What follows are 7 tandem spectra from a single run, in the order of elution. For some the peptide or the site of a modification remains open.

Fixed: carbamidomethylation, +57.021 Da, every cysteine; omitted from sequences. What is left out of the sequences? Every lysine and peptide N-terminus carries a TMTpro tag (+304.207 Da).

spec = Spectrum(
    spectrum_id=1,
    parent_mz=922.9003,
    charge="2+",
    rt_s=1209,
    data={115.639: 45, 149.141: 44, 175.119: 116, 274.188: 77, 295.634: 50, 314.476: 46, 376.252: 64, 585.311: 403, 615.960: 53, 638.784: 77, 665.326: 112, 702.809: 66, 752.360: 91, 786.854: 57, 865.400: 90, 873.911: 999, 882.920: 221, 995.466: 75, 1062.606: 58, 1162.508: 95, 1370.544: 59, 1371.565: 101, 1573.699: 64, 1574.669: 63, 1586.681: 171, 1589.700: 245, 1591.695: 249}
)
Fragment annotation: y(1) +R (175.12), y(2) +V (274.19), b(1) +A (376.25), b(3) +CE (665.33), b(4) +S (752.36), b(8) (1162.51), b(9)(2+) +N (638.78), b(10)(2+) +Q (702.81), y(5)-H3PO4 (585.31), y(9)-H3PO4 (995.47), y(12)-H3PO4 (1371.57), b(12)-H3PO4(2+) (786.85), p-H3PO4(2+) (873.91)
Best candidate: ACESASHDNQS[Phospho]VR (0.99)
Modifications: phosphorylation on S11; Molecular formula: C63[13C]7H115N22[15N]2O30PS

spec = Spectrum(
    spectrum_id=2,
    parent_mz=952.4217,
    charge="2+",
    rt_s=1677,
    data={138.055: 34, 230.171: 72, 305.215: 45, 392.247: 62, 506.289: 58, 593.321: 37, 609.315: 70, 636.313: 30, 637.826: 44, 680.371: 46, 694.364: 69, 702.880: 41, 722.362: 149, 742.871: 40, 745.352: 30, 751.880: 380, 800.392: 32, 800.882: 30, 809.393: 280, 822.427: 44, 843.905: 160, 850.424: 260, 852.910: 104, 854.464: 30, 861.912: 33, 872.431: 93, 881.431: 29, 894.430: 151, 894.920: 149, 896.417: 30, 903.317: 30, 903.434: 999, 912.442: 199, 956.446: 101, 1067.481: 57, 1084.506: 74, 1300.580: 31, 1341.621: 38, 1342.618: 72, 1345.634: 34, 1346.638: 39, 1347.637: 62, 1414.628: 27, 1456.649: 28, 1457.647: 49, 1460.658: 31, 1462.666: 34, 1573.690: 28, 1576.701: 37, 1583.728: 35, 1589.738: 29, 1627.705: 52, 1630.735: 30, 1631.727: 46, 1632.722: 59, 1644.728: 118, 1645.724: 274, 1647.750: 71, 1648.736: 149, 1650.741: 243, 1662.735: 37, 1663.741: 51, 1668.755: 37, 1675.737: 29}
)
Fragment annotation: b(1) +S (392.25), b(2) +N (506.29), b(3) +S (593.32), b(4) +E (722.36), b(5) +Q (850.42), b(8)(2+) +PNR (609.32), b(9)(2+) +G (637.83), b(10)(2+) +L (694.36), b(11)(2+) +D (751.88), b(12)(2+) +D (809.39), y(7)-H3PO4 (745.35), y(9)-H3PO4 (956.45), y(10)-H3PO4 (1084.51), y(12)-H3PO4 (1300.58), y(13)-H3PO4 (1414.63), b(11)-H2O(2+) (742.87), b(12)-H2O(2+) (800.39), b(12)-NH3(2+) (800.88), b(13)-H3PO4(2+) (843.91), a(5) (822.43), p-H3PO4(2+) (903.43), tag ion (305.22)
Best candidate: SNSEQPNRGLDDS[Phospho]T (0.90) or SNSEQPNRGLDDST[Phospho] (0.10)
Positional isomers that this scan does not fully resolve.
Modifications: phosphorylation on S13; Molecular formula: C66[13C]7H120N21[15N]2O34P

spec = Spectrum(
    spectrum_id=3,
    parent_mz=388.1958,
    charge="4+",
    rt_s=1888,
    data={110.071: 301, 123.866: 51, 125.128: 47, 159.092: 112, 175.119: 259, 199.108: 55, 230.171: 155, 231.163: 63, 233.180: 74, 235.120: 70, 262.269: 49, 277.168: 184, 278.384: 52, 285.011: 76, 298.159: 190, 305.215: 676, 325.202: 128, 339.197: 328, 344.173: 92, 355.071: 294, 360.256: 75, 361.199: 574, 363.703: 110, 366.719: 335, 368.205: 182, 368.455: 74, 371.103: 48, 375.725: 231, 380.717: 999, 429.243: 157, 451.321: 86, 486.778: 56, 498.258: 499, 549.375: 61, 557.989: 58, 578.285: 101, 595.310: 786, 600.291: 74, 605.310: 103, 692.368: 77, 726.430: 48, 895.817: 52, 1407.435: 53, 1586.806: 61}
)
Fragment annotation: y(1) +R (175.12), y(2) +W (361.20), y(3) +H (498.26), y(4) +P (595.31), y(4)(2+) (298.16), y(4)(3+) (199.11), y(5) +P (692.37), b(1)(2+) +R (231.16), b(3)(2+) +SE (339.20), y(2)-NH3 (344.17), y(4)-NH3 (578.29), b(4)-H3PO4(2+) (380.72), b(5)-H3PO4(2+) (429.24), p-H3PO4(4+) (363.70), internal PH (235.12), immonium H (110.07), immonium W (159.09), tag ion (305.22)
Best candidate: RSET[Phospho]PPHWR (0.95)
Modifications: phosphorylation on T4; Molecular formula: C59[13C]7H102N19[15N]2O20P

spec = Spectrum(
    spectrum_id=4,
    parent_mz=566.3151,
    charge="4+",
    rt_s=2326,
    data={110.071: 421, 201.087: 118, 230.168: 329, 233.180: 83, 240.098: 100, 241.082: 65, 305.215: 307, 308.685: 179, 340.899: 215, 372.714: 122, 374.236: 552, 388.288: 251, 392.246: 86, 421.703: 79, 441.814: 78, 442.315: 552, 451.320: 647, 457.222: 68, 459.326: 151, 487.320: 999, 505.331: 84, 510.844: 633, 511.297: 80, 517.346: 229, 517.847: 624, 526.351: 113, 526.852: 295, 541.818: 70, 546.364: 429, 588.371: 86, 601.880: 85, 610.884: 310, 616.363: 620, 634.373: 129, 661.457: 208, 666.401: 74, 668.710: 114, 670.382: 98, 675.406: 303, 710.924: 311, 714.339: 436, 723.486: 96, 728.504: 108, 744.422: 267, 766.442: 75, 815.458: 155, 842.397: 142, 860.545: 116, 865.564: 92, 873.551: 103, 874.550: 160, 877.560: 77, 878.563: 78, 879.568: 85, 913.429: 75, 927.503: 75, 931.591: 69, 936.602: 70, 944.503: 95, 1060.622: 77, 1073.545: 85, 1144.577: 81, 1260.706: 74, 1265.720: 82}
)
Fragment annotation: y(1) +K (451.32), y(2)(2+) +K (442.32), y(3)(2+) +H (510.84), y(3)(3+) (340.90), y(4)(2+) +A (546.36), y(5)(2+) +E (610.88), y(6)(2+) +E (675.41), y(7)(2+) +A (710.92), b(3) +S[Phospho]IE (714.34), b(4) +Q (842.40), b(5) +A (913.43), y(5)-H2O(2+) (601.88), y(6)-H2O(2+) (666.40), y(8)-NH3(2+) (766.44), b(2)-H3PO4 (487.32), b(3)-H3PO4 (616.36), b(4)-H3PO4 (744.42), b(5)-H3PO4 (815.46), b(6)-H3PO4 (944.50), b(7)-H3PO4 (1073.55), b(8)-H3PO4 (1144.58), p-H3PO4(4+) (541.82), internal AE (201.09), immonium H (110.07), tag ion (305.22)
Best candidate: S[Phospho]IEQAEEAHKK (0.99)
Modifications: phosphorylation on S1; Molecular formula: C77[13C]21H164N19[15N]6O32P

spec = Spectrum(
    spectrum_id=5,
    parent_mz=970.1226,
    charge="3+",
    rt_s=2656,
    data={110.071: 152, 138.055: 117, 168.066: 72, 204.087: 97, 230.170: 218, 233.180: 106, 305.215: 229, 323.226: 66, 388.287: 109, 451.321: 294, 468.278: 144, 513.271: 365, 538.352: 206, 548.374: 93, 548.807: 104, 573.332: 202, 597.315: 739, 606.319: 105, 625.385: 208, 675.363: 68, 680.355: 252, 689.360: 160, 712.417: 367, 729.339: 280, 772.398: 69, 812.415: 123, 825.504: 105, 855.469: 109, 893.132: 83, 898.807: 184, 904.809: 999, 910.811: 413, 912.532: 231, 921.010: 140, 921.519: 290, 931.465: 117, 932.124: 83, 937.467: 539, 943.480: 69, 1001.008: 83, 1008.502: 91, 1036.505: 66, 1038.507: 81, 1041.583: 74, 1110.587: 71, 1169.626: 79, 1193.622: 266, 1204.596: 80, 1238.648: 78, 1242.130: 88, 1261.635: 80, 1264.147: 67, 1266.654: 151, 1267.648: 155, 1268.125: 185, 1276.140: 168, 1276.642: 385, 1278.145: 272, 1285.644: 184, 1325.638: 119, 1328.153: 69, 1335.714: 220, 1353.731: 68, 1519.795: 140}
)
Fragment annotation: y(1) +K (451.32), y(2) +S (538.35), y(3) +S (625.39), y(4) +S (712.42), y(5) +L (825.50), y(6) +S (912.53), y(7) +E (1041.58), y(8) +Q (1169.63), y(10) +PS (1353.73), b(1) +Y (468.28), b(4) +NTE (812.42), b(6)(2+) +GR (513.27), y(9)-H2O (1238.65), y(10)-H2O (1335.71), y(12)-H3PO4 (1519.80), b(6)-NH3 (1008.50), b(8)-H3PO4 (1193.62), b(8)-H3PO4(2+) (597.32), b(10)-H3PO4(2+) (729.34), p-H3PO4(3+) (937.47), tag ion (305.22)
Best candidate: YNTEGRVS[Phospho]PS[Phospho]PSQESLSSSK (0.75) or YNTEGRVS[Phospho]PSPS[Phospho]QESLSSSK (0.20)
Positional isomers that this scan does not fully resolve.

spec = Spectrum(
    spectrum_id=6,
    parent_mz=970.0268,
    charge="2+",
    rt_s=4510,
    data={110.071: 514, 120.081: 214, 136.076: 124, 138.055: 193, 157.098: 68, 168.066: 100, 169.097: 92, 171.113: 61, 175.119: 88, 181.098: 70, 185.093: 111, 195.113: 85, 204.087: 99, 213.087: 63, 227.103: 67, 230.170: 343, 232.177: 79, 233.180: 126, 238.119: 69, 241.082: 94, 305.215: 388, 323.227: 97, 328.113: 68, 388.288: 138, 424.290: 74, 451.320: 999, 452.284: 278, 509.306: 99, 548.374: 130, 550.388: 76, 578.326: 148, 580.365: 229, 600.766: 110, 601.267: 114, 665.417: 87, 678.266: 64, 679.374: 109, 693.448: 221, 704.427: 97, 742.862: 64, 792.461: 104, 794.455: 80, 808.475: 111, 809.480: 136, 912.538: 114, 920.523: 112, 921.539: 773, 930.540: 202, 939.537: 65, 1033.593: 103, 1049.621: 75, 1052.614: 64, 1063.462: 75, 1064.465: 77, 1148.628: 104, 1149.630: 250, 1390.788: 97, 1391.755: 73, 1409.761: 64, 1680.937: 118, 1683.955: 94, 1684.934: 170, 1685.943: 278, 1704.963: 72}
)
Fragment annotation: y(1) +K (451.32), y(2) +E (580.37), y(3) +L (693.45), y(4) +D (808.48), y(6) +QL (1049.62), b(1) +F (452.28), b(2) +G (509.31), b(3)-H3PO4 (578.33), b(4)-H3PO4 (679.37), b(5)-H3PO4 (792.46), b(6)-H3PO4 (920.52), b(7)-H3PO4 (1033.59), b(8)-H3PO4 (1148.63), a(1) (424.29), immonium F (120.08), tag ion (305.22)
Best candidate: FGS[Phospho]TLQLDLEK (0.95) or FGST[Phospho]LQLDLEK (0.05)
Positional isomers that this scan does not fully resolve.
Modifications: phosphorylation on S3; Molecular formula: C72[13C]14H142N15[15N]4O28P

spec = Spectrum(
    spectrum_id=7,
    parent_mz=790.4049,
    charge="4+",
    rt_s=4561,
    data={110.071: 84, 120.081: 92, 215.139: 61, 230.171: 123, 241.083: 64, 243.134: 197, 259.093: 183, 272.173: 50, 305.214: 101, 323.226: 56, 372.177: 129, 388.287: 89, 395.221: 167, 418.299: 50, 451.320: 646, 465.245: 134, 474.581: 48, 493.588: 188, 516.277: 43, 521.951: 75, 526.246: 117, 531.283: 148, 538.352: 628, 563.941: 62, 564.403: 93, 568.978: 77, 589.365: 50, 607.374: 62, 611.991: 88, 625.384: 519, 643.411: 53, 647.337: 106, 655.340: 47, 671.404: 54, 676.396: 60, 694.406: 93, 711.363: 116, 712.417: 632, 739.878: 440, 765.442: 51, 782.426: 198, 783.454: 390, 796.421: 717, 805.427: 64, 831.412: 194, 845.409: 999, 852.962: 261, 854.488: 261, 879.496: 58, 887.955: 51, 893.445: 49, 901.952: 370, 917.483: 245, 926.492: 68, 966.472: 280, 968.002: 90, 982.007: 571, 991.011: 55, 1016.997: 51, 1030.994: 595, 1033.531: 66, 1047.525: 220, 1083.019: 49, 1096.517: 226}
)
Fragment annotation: y(1) +K (451.32), y(2) +S (538.35), y(3) +S (625.38), y(4) +S (712.42), y(5) +A (783.45), y(6) +A (854.49), b(1) +C (465.25), b(4)(2+) +PAR (395.22), b(13)(2+) (845.41), b(14)(2+) +L (901.95), b(15)(2+) +E (966.47), b(16)(2+) +E (1030.99), b(17)(2+) +M (1096.52), y(3)-H2O (607.37), y(4)-H2O (694.41), y(5)-H2O (765.44), y(17)-H3PO4(2+) (991.01), b(10)-H3PO4(2+) (647.34), b(11)-H3PO4(2+) (711.36), b(12)-H3PO4(2+) (739.88), b(13)-H3PO4(2+) (796.42), b(14)-H3PO4(2+) (852.96), b(14)-NH3(2+) (893.45), b(15)-H3PO4(2+) (917.48), b(16)-H3PO4(2+) (982.01), b(17)-H3PO4(2+) (1047.53), internal LE-CO (215.14), internal EE-H2O (241.08), internal LE (243.13), internal EE (259.09), internal LEE (372.18), tag ion (305.21)
Best candidate: CPARPPPSGS[Phospho]QGLLEEMLAASSSK (0.55) or CPARPPPS[Phospho]GSQGLLEEMLAASSSK (0.45)
Positional isomers that this scan does not fully resolve.

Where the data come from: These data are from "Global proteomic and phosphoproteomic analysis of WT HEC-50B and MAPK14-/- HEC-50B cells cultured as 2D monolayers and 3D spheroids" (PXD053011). The sample originates from Homo sapiens. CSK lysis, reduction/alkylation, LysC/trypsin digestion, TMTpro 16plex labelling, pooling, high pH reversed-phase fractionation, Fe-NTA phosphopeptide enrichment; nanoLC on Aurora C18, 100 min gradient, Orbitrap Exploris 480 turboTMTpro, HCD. Sample details: strain: HEC-50B; material: cells; time: 12 days culture; extract: phosphopeptides (Fe-NTA enrichment); mixed conditions: wild type and MAPK14 knockout, 2D monolayer and 3D spheroid; fraction: 3. Protease used: trypsin. The mass spectrometer used was Orbitrap Exploris 480, with HCD as the fragmentation method.